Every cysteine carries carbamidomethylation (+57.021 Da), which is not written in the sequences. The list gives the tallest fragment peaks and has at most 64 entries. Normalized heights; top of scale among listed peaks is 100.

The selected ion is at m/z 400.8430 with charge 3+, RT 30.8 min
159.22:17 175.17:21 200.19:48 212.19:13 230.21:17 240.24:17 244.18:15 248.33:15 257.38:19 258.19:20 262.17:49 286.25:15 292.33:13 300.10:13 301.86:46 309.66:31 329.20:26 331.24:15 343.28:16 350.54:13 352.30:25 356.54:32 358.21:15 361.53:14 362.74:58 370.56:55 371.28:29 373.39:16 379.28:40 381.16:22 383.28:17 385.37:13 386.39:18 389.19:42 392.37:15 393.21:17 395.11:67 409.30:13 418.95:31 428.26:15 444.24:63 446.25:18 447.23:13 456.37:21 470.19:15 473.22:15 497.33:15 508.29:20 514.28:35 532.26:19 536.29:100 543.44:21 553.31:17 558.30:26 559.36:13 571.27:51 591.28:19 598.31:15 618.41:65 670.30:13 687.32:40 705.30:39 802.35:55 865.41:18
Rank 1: DGRDWGDHSR
Chance of being right: 99%
Elemental formula: C48H69N19O18
Precursor error: +0.3 ppm
Bond coverage: 8 of 9
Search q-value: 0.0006
Species: Pogona vitticeps
Peak identities: 159.22 is imm(W), 175.17 is y1, 200.19 is y3(2+), 244.18 is y2-18, 262.17 is y2, 286.25 is y5(2+), 329.20 is b3, 362.74 is y9(3+), 379.28 is y6(2+), 395.11 is p-18(3+), 444.24 is b4, 470.19 is b8(2+), 514.28 is y4, 543.44 is y9(2+), 571.27 is y5, 687.32 is b6, 802.35 is b7

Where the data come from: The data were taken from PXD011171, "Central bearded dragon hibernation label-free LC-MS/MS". organism=Pogona vitticeps. The protease used was trypsin. Run on Orbitrap Fusion Lumos. Low-resolution MS/MS; allow 0.5 m/z on fragment masses.